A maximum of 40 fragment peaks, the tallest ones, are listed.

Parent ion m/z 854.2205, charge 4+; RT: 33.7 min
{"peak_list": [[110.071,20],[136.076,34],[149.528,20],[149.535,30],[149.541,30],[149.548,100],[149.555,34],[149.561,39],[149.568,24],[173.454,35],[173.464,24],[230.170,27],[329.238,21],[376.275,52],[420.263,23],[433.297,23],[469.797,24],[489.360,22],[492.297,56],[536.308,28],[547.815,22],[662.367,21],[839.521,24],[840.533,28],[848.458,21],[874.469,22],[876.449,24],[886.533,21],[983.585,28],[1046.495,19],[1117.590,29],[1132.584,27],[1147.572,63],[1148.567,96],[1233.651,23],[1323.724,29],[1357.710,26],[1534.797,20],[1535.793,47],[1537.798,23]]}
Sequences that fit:
1. (tmt)-NLSSDDANVLVWHALLLPDQPPYHLK(tmt), 90%
Modifications: a TMT 6/10/11-plex tag on the N-terminus and a TMT 6/10/11-plex tag on K26 | Chemical formula: C152[13C]8H247N37[15N]2O43 | Monoisotopic mass: 3412.8549 Da | Mass error: -0.6 ppm | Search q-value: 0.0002 | Source protein: Ubiquitin/ISG15-conjugating enzyme E2 L6 (UBE2L6, O14933) | Protein positions: 24-49 | Precursor neutral mass: 3412.853 Da | Order taken from the database: N1-N8, V9-V11, W12-A14, P18-Q20, P22-H24
Labelled peaks:
376.275  y1
489.360  y2
886.533  y5
983.585  y6
492.297  y6(2+)
1323.724  y9
662.367  y9(2+)
1046.495  b8
1357.710  b11
876.449  b14(2+)
547.815  y7-NH3(2+)
110.071  imm. H
136.076  imm. Y
230.170  tag ion

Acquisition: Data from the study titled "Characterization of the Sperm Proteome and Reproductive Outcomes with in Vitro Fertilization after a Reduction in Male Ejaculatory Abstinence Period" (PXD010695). The sample derives from Homo sapiens. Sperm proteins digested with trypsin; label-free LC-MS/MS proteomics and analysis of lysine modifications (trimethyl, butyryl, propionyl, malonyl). Recorded for this sample: material: sperm from semen; clinical group: normal. The sample was digested using trypsin. For these measurements the instrument was Orbitrap Fusion and fragmentation was done by HCD.